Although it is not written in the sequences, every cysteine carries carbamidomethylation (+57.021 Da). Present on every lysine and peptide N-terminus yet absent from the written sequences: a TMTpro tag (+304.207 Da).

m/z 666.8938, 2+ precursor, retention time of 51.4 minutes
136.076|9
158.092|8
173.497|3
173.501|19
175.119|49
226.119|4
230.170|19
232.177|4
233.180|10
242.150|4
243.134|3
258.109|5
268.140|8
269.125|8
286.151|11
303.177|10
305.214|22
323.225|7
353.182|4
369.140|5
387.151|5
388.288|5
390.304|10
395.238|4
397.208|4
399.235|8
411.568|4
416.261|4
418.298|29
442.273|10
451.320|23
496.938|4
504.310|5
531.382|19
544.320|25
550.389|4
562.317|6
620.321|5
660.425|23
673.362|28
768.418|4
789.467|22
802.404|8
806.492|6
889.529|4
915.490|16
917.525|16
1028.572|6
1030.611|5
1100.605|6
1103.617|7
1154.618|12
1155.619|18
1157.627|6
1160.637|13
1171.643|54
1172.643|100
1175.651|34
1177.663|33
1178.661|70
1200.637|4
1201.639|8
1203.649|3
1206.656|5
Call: LLEEQLQR (prob. 99%)
Elemental formula: C52[13C]7H102N14[15N]2O18; Theoretical neutral mass: 1331.7734 Da; Cleavages seen: 7 of 7; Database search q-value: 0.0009; From protein: Kinectin 1 (Ktn1, A0A8I6A4W2); Organism: Rattus norvegicus; Precursor neutral mass: 1331.773 Da; Residues the ladder does not order: none
Fragment ions: y1 +R at 175.119, y2 +Q at 303.177, y3 +L at 416.261, y4 +Q at 544.320, y5 +E at 673.362, y6 +E at 802.404, y7 +L at 915.490, b1 +L at 418.298, b2 +L at 531.382, b3 +E at 660.425, b4 +E at 789.467, b5 +Q at 917.525, b6 +L at 1030.611, y1-17 at 158.092, y2-17 at 286.151, y3-17 at 399.235, a1 at 390.304, a5 at 889.529, int. EEQ-18 at 369.140, int. EEQ at 387.151, intact tag at 305.214

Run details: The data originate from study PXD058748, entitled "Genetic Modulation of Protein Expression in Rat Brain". Species sampled: Rattus norvegicus. Sample details: material: whole brain. Proteolysis: trypsin. Instrument used: Orbitrap Fusion. Fragmentation used: HCD.